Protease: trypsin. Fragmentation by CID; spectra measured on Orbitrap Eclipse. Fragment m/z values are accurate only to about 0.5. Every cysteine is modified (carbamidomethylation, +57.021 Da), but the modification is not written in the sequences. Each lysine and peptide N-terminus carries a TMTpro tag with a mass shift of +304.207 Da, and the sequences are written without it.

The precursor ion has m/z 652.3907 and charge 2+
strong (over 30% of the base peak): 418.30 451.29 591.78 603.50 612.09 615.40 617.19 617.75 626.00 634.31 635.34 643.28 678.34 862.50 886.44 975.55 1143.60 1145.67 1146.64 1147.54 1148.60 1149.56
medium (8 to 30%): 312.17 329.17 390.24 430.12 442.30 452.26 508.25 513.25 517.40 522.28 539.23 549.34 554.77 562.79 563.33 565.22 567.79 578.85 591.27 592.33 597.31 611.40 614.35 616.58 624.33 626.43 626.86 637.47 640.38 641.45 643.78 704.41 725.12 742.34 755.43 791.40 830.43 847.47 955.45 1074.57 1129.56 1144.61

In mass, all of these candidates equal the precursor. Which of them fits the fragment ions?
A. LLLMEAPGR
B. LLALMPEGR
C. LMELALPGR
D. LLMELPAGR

Candidate C, LMELALPGR. Tally of matched b and y ions: 5 for A, 3 for B, 13 for C and 5 for D.

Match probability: 0.99
What each peak is:
m/z 975.55: b6
m/z 862.50: b5
m/z 886.44: y8
m/z 678.34: b3
m/z 643.28: parent-H2O++
m/z 418.30: b1
m/z 329.17: y3
m/z 626.43: y6
m/z 549.34: b2
m/z 755.43: y7
m/z 791.40: b4
m/z 312.17: y3-NH3
m/z 442.30: y4
m/z 390.24: a1
m/z 513.25: y5
m/z 1129.56: b8